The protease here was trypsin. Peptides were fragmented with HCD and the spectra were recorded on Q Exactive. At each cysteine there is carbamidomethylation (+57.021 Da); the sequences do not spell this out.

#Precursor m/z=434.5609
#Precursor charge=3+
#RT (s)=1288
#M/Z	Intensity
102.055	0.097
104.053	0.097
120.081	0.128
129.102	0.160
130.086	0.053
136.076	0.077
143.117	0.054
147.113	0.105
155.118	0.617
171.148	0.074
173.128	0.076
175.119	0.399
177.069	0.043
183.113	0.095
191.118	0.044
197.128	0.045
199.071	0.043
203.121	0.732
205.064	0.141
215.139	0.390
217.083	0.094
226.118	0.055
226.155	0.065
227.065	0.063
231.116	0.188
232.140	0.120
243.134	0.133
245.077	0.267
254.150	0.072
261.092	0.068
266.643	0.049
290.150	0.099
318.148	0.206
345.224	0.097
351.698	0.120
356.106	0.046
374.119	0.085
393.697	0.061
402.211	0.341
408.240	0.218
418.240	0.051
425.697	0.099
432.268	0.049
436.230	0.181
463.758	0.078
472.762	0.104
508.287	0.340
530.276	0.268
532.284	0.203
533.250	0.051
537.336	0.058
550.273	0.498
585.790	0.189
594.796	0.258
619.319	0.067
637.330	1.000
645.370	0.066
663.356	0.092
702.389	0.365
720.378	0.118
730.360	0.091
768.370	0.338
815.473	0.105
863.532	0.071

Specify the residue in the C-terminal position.
Arginine, symbol R.

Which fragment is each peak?
175.119 y1 +R; 418.240 y3 +KD; 532.284 y4 +N; 266.643 y4++; 645.370 y5 +I; 702.389 y6 +G; 351.698 y6++; 815.473 y7 +L; 408.240 y7++; 472.762 y8++ +E; 530.276 y9++ +D; 594.796 y10++ +E; 243.134 b2 +LE; 463.758 y8-H2O++; 585.790 y10-H2O++; 215.139 a2; 356.106 int. EDE-H2O; 374.119 int. EDE; 102.055 immonium E

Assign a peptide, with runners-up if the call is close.
LEDELGINKDR
Assignment confidence: 99%
Lower-ranked matches: none close
Likely also present: VMEYAVR (2+, m/z 434.22): 231.116 b2; 345.224 y3; 508.287 y4; 637.330 y5; 768.370 y6